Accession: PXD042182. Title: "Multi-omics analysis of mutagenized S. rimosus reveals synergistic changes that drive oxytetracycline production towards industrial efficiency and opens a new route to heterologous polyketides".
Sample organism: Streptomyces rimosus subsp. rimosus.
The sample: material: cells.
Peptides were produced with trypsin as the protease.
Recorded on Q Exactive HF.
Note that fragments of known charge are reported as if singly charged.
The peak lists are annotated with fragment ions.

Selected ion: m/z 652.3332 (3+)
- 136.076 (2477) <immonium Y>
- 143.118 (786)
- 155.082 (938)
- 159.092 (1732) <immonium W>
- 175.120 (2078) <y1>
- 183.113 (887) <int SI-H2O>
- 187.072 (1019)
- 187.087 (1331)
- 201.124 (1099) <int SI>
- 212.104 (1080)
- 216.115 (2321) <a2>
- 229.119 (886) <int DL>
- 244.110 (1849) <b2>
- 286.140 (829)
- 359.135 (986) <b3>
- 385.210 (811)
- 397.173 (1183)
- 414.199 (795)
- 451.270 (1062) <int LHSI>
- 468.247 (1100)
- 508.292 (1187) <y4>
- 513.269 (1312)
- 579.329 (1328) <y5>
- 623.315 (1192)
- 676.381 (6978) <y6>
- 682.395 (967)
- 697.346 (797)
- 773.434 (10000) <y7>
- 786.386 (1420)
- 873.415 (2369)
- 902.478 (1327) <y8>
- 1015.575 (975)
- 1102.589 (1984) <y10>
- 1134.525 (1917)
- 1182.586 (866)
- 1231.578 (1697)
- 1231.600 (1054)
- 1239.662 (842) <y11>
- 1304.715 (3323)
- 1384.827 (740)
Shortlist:
#1 GWDLMLHSIEPPAYLGR (99%)
Monoisotopic mass: 1953.9771 Da
Error: +0.3 ppm
Share of listed intensity explained: 58%
Backbone bonds with an ion: 10 of 16
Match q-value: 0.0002
Source protein: Probable M18 family aminopeptidase 2 (apeB, A0ABY3Z2E8)
Taxon: Streptomyces rimosus
Precursor neutral mass: 1953.978 Da
Stretches of unproven order: G1-W2, L4-L6, S8-I9, Y14-G16